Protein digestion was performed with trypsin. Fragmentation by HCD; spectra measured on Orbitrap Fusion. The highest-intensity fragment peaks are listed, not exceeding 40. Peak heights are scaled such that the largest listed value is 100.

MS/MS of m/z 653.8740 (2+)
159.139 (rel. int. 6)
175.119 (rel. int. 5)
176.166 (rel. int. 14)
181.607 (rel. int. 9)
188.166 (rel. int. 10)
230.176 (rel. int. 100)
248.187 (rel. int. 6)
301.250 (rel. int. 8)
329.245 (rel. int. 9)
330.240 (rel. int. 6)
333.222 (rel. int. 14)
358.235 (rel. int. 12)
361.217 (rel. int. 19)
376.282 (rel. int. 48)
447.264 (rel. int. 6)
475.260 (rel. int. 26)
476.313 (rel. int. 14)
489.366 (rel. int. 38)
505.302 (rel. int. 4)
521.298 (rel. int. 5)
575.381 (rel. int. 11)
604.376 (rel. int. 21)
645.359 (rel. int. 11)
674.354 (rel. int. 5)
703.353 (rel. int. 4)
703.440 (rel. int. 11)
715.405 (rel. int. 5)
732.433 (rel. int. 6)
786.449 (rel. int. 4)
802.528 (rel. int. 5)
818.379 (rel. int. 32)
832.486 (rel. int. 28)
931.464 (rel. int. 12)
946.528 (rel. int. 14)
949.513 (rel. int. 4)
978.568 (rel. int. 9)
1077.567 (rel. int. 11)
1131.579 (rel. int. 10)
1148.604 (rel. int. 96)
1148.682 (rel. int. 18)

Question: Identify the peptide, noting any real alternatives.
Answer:
1) [TMT6plex]-MNPMDLK[TMT6plex] - high, 98%

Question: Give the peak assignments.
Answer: 333.22 is a1 | 361.22 is b1 | 376.28 is y1 | 447.26 is a2 | 475.26 is b2 | 489.37 is y2 | 645.36 is precursor-NH3++ | 703.35 is b4 | 818.38 is b5 | 832.49 is y5 | 931.46 is b6 | 946.53 is y6

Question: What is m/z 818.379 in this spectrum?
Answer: m/z 818.379 corresponds to b5, i.e. the first 5 residues (MNPMD), charge 1+.

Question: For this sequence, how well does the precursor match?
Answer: Calc. m/z 653.8668, error +11.0 ppm.